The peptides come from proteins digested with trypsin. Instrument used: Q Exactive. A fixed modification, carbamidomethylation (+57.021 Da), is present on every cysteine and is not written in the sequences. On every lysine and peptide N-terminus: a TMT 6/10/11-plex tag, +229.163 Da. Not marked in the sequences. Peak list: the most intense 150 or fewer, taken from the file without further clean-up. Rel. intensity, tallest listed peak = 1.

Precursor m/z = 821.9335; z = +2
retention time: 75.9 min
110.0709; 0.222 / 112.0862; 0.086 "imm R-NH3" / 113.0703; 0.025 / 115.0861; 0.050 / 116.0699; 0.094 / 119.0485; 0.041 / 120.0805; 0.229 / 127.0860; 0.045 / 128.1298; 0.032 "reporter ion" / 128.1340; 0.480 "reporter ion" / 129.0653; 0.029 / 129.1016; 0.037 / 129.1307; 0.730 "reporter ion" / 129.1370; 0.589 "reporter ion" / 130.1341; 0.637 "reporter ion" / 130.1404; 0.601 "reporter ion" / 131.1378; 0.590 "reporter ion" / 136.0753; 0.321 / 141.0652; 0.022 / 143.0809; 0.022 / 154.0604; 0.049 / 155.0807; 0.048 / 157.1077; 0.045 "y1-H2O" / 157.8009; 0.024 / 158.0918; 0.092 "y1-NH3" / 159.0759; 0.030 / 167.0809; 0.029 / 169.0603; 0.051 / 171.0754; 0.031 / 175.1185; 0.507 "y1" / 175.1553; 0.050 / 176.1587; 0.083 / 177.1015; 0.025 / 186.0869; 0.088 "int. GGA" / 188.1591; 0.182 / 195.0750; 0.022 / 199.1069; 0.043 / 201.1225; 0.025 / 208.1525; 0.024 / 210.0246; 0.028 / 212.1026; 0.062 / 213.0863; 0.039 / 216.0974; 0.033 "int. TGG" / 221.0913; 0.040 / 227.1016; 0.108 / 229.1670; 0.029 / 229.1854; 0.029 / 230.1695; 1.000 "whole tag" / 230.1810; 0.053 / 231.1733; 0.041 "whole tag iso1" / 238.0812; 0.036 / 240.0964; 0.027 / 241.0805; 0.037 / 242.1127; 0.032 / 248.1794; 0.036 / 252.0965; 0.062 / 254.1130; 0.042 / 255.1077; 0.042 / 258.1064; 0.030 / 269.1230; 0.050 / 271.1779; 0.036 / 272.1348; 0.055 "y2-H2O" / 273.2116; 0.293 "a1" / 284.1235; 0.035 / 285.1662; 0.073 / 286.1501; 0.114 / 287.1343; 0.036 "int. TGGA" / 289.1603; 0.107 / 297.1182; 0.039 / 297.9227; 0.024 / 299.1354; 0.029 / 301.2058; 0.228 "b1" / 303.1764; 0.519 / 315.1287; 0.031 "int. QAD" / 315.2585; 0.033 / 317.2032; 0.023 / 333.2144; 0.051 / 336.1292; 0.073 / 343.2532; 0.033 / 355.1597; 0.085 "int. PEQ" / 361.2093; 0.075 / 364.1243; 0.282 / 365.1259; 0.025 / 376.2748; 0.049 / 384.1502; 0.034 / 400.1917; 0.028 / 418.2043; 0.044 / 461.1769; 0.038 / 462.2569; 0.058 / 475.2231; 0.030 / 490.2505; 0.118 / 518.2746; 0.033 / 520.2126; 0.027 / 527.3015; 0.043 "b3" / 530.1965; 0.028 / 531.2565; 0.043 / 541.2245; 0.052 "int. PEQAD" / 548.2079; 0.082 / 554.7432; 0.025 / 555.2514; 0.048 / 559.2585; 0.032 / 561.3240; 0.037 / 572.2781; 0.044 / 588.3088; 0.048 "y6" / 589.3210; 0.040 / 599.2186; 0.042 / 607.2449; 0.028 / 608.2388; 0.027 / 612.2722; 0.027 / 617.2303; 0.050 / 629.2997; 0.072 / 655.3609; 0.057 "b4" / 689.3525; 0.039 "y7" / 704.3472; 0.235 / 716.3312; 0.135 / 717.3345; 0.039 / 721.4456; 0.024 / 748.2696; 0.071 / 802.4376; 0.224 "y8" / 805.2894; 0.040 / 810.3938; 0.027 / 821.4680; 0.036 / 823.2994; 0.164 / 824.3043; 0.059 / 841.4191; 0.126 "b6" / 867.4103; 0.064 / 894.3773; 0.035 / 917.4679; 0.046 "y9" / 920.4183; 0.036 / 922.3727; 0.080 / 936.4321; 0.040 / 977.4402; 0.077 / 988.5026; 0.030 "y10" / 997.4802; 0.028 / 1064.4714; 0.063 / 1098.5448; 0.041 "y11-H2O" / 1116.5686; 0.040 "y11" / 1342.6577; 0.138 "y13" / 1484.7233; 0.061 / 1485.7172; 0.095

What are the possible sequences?
APEQADLTGGALDR
Posterior probability: 99%

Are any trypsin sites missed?
No missed cleavages.

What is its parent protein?
Inactive rhomboid protein 1 (RHBDF1, Q96CC6), residues 295 to 308.